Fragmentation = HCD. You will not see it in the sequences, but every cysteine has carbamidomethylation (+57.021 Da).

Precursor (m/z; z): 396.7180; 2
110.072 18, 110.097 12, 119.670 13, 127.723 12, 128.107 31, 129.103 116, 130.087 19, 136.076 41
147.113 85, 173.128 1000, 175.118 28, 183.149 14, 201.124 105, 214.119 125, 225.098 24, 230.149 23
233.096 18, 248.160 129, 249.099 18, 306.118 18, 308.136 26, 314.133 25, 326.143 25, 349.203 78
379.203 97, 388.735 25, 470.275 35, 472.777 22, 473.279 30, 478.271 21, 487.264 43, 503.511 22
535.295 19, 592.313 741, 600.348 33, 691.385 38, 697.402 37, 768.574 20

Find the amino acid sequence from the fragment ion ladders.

For precursor m/z 396.7180 and charge 2+: neutral mass 791.421 Da.

y series, C-terminal residue first, counted from water plus a proton (19.018):
y1 147.113: +128.095 = K
y2 248.160: +101.047 = T
y3 379.203: +131.043 = M
y4 478.271: +99.068 = V
y5 535.295: +57.024 = G
y6 592.313: +57.018 = G
y7 691.385: +99.072 = V
From the last y ion up to MH+: 101.04 = T

For the matched peptide, TVGGVMTK, the calculated mass is 791.421 Da.

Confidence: 99%
Peak annotations:
173.13: a2
592.31: y6
248.16: y2
214.12: internal VGG
129.10: y1-18
201.12: b2
379.20: y3
147.11: y1
691.39: y7
230.15: a3
478.27: y4
130.09: y1-17
535.30: y5
233.10: internal MT